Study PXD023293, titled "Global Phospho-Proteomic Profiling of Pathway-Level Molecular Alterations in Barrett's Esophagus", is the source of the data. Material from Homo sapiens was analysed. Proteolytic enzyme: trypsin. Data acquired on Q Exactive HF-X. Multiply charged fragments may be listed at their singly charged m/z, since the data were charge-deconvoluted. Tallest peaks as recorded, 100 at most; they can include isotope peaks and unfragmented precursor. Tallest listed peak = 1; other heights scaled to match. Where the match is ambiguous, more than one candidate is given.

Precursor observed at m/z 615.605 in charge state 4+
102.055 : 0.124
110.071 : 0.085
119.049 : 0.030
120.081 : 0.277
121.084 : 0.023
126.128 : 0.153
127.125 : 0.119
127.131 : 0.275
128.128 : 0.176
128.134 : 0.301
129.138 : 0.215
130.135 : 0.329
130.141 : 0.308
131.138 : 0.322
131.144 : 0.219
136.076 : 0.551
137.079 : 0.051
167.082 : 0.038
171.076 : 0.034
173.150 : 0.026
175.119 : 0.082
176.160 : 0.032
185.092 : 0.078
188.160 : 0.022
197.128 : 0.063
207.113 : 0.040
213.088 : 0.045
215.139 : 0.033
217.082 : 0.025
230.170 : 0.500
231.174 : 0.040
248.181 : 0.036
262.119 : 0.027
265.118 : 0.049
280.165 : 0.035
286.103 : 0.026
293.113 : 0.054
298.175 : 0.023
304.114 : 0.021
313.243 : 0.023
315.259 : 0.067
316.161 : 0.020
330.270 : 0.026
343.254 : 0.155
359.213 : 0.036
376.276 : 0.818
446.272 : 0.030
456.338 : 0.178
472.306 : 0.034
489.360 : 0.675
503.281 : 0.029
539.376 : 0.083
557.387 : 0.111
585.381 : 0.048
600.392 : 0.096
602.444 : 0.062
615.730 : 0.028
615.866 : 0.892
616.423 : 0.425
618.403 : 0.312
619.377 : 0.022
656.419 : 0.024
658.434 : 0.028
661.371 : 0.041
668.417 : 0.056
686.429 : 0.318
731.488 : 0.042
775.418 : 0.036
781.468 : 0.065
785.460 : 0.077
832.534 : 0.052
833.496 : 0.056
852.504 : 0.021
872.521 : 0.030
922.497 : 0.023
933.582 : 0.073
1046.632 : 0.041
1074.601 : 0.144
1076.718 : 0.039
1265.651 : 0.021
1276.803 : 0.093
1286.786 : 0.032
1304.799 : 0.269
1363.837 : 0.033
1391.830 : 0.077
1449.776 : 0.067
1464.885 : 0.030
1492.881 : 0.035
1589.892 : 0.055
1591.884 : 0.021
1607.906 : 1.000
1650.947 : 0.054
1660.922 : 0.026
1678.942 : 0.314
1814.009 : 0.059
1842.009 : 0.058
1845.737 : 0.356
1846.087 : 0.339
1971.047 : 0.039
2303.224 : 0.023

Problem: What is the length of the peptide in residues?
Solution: 15 residues in total.

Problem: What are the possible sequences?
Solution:
  (+229.16)-LLTEFNK(+229.16)STDAYELK(+229.16): very strong

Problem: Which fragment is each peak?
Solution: 102.06 -> E immonium, 120.08 -> F immonium, 121.08 -> F immonium isotope, 126.13 -> tag reporter, 127.13 -> tag reporter, 127.13 -> tag reporter, 128.13 -> tag reporter, 128.13 -> tag reporter, 129.14 -> tag reporter, 130.14 -> tag reporter, 130.14 -> tag reporter, 131.14 -> tag reporter, 131.14 -> tag reporter, 136.08 -> Y immonium, 137.08 -> Y immonium isotope, 197.13 -> int(LT-H2O), 215.14 -> int(LT), 217.08 -> int(TD), 230.17 -> cleaved tag, 231.17 -> cleaved tag isotope, 262.12 -> int(FN), 265.12 -> int(YE-CO), 286.10 -> int(STD-H2O), 293.11 -> int(YE), 304.11 -> int(STD), 315.26 -> a1, 343.25 -> b1, 376.28 -> y1, 456.34 -> b2, 472.31 -> int(NK(+229.16)), 489.36 -> y2, 539.38 -> b3-H2O, 557.39 -> b3, 600.39 -> y3-H2O, 618.40 -> y3, 619.38 -> int(FNK(+229.16)), 658.43 -> a4, 661.37 -> int(K(+229.16)STD), 668.42 -> b4-H2O, 686.43 -> b4, 781.47 -> y4, 833.50 -> b5, 852.50 -> y5, 1276.80 -> a7, 1286.79 -> b7-H2O, 1304.80 -> b7, 1363.84 -> a8, 1391.83 -> b8, 1464.89 -> a9, 1492.88 -> b9, 1589.89 -> b10-H2O, 1607.91 -> b10, 1650.95 -> a11, 1660.92 -> b11-H2O, 1678.94 -> b11, 1814.01 -> a12, 1842.01 -> b12, 1971.05 -> b13

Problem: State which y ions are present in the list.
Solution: y1, y2, y3, y4 and y5.